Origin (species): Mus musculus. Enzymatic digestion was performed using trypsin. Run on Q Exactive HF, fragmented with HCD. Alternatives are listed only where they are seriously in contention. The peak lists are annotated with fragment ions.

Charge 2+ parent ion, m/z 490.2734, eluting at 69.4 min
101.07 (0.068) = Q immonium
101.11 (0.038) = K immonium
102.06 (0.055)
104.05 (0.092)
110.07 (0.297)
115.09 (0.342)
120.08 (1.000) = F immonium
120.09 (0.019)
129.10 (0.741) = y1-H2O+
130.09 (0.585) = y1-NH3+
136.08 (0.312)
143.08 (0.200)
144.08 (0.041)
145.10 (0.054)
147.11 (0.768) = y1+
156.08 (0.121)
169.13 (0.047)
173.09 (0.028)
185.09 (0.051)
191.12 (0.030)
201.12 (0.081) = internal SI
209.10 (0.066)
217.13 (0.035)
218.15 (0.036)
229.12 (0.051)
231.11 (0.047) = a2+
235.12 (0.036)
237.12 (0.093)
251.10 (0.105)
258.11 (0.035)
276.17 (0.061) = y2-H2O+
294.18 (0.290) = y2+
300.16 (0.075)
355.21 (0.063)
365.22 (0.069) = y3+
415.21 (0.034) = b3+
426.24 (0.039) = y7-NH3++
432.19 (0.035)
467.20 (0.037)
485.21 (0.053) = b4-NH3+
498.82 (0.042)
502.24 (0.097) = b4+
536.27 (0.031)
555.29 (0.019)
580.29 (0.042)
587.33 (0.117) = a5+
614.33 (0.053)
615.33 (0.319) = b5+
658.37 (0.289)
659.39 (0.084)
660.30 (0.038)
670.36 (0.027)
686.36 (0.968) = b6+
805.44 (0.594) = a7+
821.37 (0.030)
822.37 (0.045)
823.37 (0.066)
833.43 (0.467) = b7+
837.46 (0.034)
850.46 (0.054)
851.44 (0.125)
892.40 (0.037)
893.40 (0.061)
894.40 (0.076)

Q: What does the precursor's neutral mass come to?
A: The calculation (m/z − 1.00728) × 2 returns 978.532 Da.

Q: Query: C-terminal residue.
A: K, lysine.

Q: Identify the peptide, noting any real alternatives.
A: (pyro)-QFRSIAFK 95%
Further peaks fit a co-eluting peptide: AAADLMAYCEAHAK (3+), giving 143.08 is b2+ | 218.15 is y2+ | 355.21 is y3+ | 555.29 is y5+ | 821.37 is y7+ | 892.40 is y8+